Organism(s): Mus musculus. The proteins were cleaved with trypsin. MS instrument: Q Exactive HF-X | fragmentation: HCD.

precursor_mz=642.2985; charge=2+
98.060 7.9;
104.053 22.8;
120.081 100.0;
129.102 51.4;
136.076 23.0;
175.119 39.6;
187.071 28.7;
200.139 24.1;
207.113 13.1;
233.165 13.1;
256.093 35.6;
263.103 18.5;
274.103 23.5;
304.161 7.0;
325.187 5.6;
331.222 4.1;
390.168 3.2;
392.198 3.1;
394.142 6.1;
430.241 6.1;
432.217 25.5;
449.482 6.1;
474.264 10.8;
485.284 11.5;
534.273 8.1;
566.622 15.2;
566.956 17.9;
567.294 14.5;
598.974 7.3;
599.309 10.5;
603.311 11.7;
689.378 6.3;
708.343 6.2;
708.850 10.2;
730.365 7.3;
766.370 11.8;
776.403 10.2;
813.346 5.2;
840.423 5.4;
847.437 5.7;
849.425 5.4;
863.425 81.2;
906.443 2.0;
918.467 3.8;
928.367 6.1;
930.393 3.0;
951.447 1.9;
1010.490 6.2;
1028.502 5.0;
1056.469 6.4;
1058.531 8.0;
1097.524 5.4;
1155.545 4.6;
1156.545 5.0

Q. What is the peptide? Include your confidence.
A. DASFPYEAVER (confidence 99%)

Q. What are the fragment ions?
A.
- 120.08: imm. F
- 136.08: imm. Y
- 175.12: y1
- 187.07: b2
- 256.09: b3-18
- 274.10: b3
- 304.16: y2
- 390.17: int(PYE)
- 432.22: y7^2
- 474.26: y4
- 603.31: y5
- 766.37: y6
- 863.43: y7
- 1010.49: y8
- 1097.52: y9
Likely co-fragmented peptide: FDMIFIVKDEHNEER, charge 3, m/z 641.31; its peaks: b2 263.10, b3 394.14, y6 813.35, y8 1056.47, y9 1155.55